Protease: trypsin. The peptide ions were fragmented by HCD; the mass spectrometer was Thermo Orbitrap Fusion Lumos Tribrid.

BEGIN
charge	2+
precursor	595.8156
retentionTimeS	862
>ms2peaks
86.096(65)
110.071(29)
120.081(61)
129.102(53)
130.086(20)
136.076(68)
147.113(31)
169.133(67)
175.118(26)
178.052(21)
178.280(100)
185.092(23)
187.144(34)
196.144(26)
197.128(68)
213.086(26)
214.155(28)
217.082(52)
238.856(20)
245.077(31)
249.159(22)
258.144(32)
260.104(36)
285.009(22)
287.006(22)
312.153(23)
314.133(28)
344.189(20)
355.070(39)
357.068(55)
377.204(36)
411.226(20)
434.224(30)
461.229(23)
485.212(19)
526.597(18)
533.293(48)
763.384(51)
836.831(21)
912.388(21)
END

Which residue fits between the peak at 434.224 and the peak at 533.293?
The residue mass of valine (V) is 99.068, which matches the gap of 99.069.

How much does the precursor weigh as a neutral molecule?
1189.617 Da = 2 × (m/z − 1.00728).

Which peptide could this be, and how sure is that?
QLSVTEVGTEK (confident, 99%)

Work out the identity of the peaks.
imm. L/I at 86.096 | y1-H2O at 129.102 | y1-NH3 at 130.086 | y1 at 147.113 | a2 at 214.155 | y2-H2O at 258.144 | b3-NH3 at 312.153 | y3 at 377.204 | b4-NH3 at 411.226 | y4 at 434.224 | y5 at 533.293 | y7 at 763.384